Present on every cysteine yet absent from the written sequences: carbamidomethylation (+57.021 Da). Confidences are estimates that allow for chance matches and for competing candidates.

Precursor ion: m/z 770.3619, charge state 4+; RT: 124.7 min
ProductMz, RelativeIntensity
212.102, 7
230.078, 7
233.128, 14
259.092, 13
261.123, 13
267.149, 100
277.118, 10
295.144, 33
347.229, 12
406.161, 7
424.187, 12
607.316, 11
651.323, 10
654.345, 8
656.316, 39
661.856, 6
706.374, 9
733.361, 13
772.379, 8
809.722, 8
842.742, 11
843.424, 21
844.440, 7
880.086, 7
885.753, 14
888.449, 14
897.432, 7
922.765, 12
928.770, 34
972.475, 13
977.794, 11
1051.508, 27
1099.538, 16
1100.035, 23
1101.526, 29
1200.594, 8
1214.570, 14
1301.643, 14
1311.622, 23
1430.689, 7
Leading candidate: FFEEVNDPAKNDELETVEEHVMESLK
Est. probability: 0.99
Modified residues: none
Mass error: +0.3 ppm
Intensity explained: 66%
Bond coverage: 15 of 25
Protein: Very long-chain specific acyl-CoA dehydrogenase, mitochondrial (NEMVEDRAFT_v1g226991, A7SA87)
Protein positions: 38-63
Protein's organism: Nematostella vectensis
Precursor neutral mass: 3077.418 Da
Stretches of unproven order: N6-D7, P8-E13, E19-H20, M22-E23, S24-K26
Annotated peaks:
* 230.078 = int. ND
* 259.092 = int. EE
* 267.149 = a2
* 277.118 = int. FE
* 295.144 = b2
* 347.229 = y3
* 406.161 = int. FEE
* 424.187 = b3
* 607.316 = y5
* 651.323 = y11(2+)
* 706.374 = y6
* 733.361 = y19(3+)
* 772.379 = y13(2+)
* 809.722 = y21(3+)
* 842.742 = y22(3+)
* 885.753 = y23(3+)
* 928.770 = y24(3+)
* 972.475 = y8
* 977.794 = y25(3+)
* 1099.538 = y19(2+)
* 1100.035 = y19(2+) M+1
* 1101.526 = y9
* 1200.594 = y10
* 1301.643 = y11
* 1430.689 = y12

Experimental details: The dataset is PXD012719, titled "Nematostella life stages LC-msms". Organism(s): Nematostella vectensis. Protein cleavage by trypsin. Instrument = Q Exactive; fragmentation = HCD.